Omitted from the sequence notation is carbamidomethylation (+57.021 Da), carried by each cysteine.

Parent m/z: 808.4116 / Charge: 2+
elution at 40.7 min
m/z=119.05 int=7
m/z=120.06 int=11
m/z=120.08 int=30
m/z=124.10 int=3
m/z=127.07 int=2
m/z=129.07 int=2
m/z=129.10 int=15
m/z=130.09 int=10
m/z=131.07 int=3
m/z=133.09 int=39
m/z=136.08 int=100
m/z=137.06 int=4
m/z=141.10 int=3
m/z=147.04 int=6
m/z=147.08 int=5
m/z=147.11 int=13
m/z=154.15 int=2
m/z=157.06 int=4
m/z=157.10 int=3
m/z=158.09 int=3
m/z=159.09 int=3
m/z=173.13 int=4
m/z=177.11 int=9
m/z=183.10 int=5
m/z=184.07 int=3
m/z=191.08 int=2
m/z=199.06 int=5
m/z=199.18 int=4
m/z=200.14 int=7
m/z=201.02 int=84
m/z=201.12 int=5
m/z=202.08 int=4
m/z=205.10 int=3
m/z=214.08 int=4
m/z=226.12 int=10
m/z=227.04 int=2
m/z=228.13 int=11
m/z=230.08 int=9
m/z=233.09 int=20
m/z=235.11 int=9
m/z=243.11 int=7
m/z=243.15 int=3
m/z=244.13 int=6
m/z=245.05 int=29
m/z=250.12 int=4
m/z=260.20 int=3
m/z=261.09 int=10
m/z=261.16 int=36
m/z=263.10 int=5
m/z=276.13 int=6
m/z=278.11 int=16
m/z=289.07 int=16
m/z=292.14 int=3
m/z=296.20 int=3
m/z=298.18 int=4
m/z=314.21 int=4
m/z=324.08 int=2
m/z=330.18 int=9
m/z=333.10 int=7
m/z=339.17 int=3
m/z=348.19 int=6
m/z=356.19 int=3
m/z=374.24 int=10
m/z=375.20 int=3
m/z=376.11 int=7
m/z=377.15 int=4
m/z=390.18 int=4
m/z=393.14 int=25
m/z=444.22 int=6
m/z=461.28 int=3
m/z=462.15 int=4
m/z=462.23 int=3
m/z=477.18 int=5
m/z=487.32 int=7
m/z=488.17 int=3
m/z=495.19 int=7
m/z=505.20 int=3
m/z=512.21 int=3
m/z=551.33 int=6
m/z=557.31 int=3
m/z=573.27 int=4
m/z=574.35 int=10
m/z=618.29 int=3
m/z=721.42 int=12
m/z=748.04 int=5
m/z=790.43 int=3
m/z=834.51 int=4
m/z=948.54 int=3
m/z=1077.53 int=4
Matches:
* YNDFQNIFSLINK: 99%
Precursor error: +2.7 ppm
Cleavages seen: 10 of 12
Protein match: CCR4-NOT transcription complex subunit 1, putative (PF3D7_1103800, Q8IIW4)
Taxon: Plasmodium falciparum
Residues the ladder does not order: Y1-N2, F4-Q5
Peak labels: y1 at 147.11; y2 at 261.16; y3 at 374.24; y4 at 487.32; y5 at 574.35; y6 at 721.42; y7 at 834.51; y8 at 948.54; b2 at 278.11; b3 at 393.14; y1-H2O at 129.10; y1-NH3 at 130.09; y2-H2O at 243.15; y2-NH3 at 244.13; b2-NH3 at 261.09; b3-NH3 at 376.11; a2 at 250.12; internal SLI-H2O at 296.20; internal SLI at 314.21; internal IFS-H2O at 330.18; internal IFS at 348.19; internal QNI at 356.19; internal NIF at 375.20; internal NDF at 377.15; internal FQN at 390.18; internal IFSL at 461.28; internal NIFS at 462.23; internal NDFQ at 505.20; immonium F at 120.08; immonium Y at 136.08

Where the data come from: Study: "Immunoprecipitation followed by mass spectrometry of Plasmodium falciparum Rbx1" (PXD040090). Material from Plasmodium falciparum 3D7 was analysed. Recorded for this sample: genotype: episomal PfRbx1-myc expression; treatment: Myc-Trap immunoprecipitation; extract: anti-Myc immunoprecipitate eluate. Digestion: trypsin. Fragmentation: HCD; instrument: Q Exactive HF.